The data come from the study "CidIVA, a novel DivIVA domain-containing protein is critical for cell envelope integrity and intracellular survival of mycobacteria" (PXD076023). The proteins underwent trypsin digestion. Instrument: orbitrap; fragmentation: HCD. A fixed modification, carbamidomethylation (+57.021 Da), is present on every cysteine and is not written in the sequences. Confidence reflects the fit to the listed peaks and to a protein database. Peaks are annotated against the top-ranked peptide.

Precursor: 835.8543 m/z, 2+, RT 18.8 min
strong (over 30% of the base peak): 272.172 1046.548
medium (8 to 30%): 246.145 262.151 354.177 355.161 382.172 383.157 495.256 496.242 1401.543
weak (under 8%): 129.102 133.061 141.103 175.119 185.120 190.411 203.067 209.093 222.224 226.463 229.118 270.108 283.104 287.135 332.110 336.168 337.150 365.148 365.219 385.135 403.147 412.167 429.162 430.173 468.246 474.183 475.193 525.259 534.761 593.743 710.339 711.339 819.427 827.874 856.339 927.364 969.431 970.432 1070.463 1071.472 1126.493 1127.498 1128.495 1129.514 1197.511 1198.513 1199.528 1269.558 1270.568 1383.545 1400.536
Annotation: 175.12 = y1; 272.17 = y2; 710.34 = y5; 1126.49 = y9; 203.07 = b2; 332.11 = b3; 403.15 = b4; 474.18 = b5; 385.14 = b4-H2O
ID: SDEAAAGTEEWHDPR - 0.99
Calculated mass: 1669.6968 Da
Cleavages seen: 8 of 14
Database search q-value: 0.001
Precursor neutral mass: 1669.694 Da